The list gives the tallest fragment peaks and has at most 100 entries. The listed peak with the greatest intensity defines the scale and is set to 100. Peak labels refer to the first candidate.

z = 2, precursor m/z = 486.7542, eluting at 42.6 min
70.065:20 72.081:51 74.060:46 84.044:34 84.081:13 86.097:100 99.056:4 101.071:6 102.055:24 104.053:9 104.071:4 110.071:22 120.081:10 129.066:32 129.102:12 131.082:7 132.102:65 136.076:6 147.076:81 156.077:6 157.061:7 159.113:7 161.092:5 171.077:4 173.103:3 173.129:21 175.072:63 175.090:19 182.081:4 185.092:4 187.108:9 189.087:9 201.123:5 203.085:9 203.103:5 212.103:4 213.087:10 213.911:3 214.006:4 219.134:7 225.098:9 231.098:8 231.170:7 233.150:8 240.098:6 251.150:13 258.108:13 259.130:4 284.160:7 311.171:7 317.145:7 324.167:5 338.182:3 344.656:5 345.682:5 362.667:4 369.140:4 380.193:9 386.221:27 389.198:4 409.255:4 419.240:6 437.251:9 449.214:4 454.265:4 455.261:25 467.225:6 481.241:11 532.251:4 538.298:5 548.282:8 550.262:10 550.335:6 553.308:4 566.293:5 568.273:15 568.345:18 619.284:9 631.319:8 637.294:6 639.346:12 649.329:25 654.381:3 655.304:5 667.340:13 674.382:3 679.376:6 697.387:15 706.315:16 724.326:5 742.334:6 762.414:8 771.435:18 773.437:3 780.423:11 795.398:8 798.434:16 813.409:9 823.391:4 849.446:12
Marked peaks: 132.102 -> y1, 231.170 -> y2, 455.261 -> y4, 568.345 -> y5, 697.387 -> y6, 798.434 -> y7, 175.072 -> b2, 655.304 -> b6, 742.334 -> b7, 437.251 -> y4-18, 550.335 -> y5-18, 679.376 -> y6-18, 780.423 -> y7-18, 157.061 -> b2-18, 258.108 -> b3-18, 637.294 -> b6-18, 724.326 -> b7-18, 362.667 -> b7-18^2, 823.391 -> b8-18, 147.076 -> a2, 159.113 -> internal SV-28, 161.092 -> internal ST-28, 171.077 -> internal ST-18, 187.108 -> internal SV, 189.087 -> internal ST, 203.103 -> internal TE-28, 213.087 -> internal TE-18, 225.098 -> internal HS, 231.098 -> internal TE, 251.150 -> internal IH, 324.167 -> internal HSV, 338.182 -> internal IHS, 380.193 -> internal EIH, 467.225 -> internal EIHS, 481.241 -> internal TEIH, 72.081 -> imm. V, 74.060 -> imm. T, 84.044 -> imm. E-18, 86.097 -> imm. L/I, 102.055 -> imm. E, 110.071 -> imm. H
Candidates, best first:
- SSTEIHSVL [0.99]
Mods: none | Chemical formula: C41H69N11O16 | Matched intensity: 60% | Backbone bonds with an ion: 7 of 8 | From protein: Endoribonuclease ZC3H12A (ZC3H12A, Q5D1E8) | Neutral mass: 971.494 Da

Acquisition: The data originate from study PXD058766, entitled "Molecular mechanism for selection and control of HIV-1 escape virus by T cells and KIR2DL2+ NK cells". The study covers Homo sapiens and Human immunodeficiency virus 1. Recorded for this sample: strain: CD4.221-C*12:02; material: B lymphoblastoid cells; treatment: HIV-1 NL4-3 PolV472A infection; genotype: virus Pol V472A mutant; time: 3 days post infection; extract: HLA class I peptides (W6/32 immunoprecipitation); fraction: odd fraction pool. Keep in mind that nobody digested this sample with a protease before measuring it. MS/MS acquired on Q Exactive HF.